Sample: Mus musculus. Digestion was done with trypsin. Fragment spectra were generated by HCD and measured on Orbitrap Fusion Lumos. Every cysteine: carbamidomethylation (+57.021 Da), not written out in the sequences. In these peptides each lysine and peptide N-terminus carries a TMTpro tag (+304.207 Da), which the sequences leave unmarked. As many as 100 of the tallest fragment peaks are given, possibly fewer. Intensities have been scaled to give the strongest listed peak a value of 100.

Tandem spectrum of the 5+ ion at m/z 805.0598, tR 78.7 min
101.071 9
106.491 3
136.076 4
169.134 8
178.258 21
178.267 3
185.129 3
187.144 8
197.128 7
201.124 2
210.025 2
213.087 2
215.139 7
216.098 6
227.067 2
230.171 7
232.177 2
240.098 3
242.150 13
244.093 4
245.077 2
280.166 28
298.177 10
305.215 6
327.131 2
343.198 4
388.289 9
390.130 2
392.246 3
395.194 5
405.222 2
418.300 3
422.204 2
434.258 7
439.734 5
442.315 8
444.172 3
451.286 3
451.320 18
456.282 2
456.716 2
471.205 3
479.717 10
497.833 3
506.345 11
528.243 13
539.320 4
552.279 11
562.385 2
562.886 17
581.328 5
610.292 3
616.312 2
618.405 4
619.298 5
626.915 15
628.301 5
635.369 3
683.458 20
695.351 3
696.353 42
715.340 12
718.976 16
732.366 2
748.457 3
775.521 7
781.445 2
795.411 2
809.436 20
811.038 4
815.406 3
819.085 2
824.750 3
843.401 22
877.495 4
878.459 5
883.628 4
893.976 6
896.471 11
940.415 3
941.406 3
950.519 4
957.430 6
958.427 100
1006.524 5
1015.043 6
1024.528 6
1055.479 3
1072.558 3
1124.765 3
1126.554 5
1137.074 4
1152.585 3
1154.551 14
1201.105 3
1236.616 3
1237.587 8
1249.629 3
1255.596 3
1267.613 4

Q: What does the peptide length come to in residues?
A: Its length is 24 residues.

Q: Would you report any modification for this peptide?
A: The answer is yes: deamidation on N8.

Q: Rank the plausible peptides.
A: EFDISQQN[+0.9840]SKIEDEQALALQLQKK (95%)

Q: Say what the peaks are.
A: imm(Q) = 101.071, intact tag = 305.215, b(1) = 434.258, y(2)^2+ = 442.315, internal-DEQA = 444.172, y(1) = 451.320, y(3)-NH3^2+ = 497.833, y(3)^2+ = 506.345, y(4)^2+ = 562.886, b(2) = 581.328, y(5)-NH3^2+ = 618.405, y(5)^2+ = 626.915, internal-N[+0.9840]SK = 635.369, y(6)^2+ = 683.458, b(3) = 696.353, y(7)^2+ = 718.976, internal-N[+0.9840]SKI = 748.457, y(8)^2+ = 775.521, a(4) = 781.445, b(4) = 809.436, y(9)^2+ = 811.038, b(5)-H2O = 878.459, y(2) = 883.628, b(10)^2+ = 893.976, b(5) = 896.471, b(11)^2+ = 950.519, b(6)-H2O = 1006.524, b(12)^2+ = 1015.043, b(6) = 1024.528, b(13)^2+ = 1072.558, y(4) = 1124.765, b(14)^2+ = 1137.074, b(7) = 1152.585, b(15)^2+ = 1201.105, b(16)^2+ = 1236.616, b(8) = 1267.613

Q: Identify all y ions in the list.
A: y1, y2, y3, y4, y5, y6, y7, y8 and y9.